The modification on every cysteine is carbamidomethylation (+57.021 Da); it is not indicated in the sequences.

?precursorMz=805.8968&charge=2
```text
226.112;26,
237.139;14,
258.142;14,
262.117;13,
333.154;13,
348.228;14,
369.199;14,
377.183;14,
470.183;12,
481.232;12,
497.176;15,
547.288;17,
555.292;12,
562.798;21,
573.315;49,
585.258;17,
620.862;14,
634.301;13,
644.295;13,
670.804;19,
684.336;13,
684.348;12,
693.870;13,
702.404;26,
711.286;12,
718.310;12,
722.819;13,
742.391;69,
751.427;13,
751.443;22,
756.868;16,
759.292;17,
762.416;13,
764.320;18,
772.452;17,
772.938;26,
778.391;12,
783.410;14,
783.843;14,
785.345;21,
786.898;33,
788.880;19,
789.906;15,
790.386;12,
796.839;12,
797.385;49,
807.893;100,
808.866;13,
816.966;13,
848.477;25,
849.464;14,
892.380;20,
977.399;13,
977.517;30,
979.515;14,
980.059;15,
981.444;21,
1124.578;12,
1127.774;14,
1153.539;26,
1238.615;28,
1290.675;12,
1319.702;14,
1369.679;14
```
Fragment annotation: 573.315 y5, 848.477 y7 +FK, 977.517 y8 +E, 1124.578 y9 +F, 562.798 y9^2, 1238.615 y10 +N, 684.348 y11^2 +E, 226.112 b3-H2O, 470.183 b5-NH3, 892.380 b8-H2O, 797.385 precursor-NH3^2
Matches:
1) GSVENFEFKPELSK - probable
Modifications: none; Molecular formula: C73H111N17O24; Monoisotopic mass: 1609.7988 Da; Precursor error: -12.2 ppm; Intensity explained: 23%; Backbone bonds with an ion: 6 of 13; Peptide ends: one end was not made by the enzyme

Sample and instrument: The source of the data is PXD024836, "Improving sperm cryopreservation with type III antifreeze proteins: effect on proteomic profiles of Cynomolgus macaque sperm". Digestion was done with trypsin. The instrument was timsTOF Pro.